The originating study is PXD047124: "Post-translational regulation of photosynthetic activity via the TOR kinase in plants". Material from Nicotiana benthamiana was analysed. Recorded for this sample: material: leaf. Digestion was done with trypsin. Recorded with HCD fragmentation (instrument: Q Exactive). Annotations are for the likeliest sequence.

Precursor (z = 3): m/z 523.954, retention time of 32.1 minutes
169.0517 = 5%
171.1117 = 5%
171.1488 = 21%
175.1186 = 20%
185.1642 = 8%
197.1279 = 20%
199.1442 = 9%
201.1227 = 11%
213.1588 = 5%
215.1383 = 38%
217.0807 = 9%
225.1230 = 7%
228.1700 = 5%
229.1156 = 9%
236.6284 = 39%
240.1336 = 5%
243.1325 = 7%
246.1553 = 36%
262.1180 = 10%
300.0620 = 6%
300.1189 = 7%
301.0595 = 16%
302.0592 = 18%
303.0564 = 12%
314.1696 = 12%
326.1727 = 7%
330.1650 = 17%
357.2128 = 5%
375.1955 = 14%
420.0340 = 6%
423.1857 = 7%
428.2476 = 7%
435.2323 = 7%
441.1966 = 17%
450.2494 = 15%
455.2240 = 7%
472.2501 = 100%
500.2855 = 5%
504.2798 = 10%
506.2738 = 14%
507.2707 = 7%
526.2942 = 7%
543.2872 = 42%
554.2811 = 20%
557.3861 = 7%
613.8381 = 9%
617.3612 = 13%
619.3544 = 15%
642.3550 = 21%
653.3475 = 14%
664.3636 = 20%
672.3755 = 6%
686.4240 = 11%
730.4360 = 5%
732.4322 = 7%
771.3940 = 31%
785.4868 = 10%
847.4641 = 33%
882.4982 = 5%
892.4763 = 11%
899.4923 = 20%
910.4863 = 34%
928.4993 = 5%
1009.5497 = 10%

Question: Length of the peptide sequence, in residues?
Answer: Its length is 14 residues.

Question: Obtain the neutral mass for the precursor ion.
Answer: 1568.840 Da [(m/z − 1.00728) × 3].

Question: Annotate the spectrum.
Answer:
175.1186,y1 +R
246.1553,y2 +A
375.1955,y3 +E
472.2501,y4 +P
236.6284,y4^2+
543.2872,y5 +A
642.3550,y6 +V
771.3940,y7 +E
899.4923,y8 +K
450.2494,y8^2+
613.8381,y11^2+ +DLV
664.3636,y12^2+ +T
243.1325,b2 +EL
928.4993,b8
455.2240,y4-17
225.1230,b2-18
326.1727,b3-18
441.1966,b4-18
554.2811,b5-18
653.3475,b6-18
910.4863,b8-18
1009.5497,b9-18
215.1383,a2
171.1117,int. VA
185.1642,int. LV-28
201.1227,int. DL-28
213.1588,int. LV
217.0807,int. TD
228.1700,int. VK
229.1156,int. DL
330.1650,int. LTD
357.2128,int. VKE
428.2476,int. KEVA

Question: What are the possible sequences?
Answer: ELTDLVKEVAPEAR, 0.99

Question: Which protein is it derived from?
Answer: Histone deacetylase complex subunit SAP18 (LOC104249551, A0A1U7YMF7, Nicotiana sylvestris), residues 82 to 95 (other genes whose proteins hold it: 4).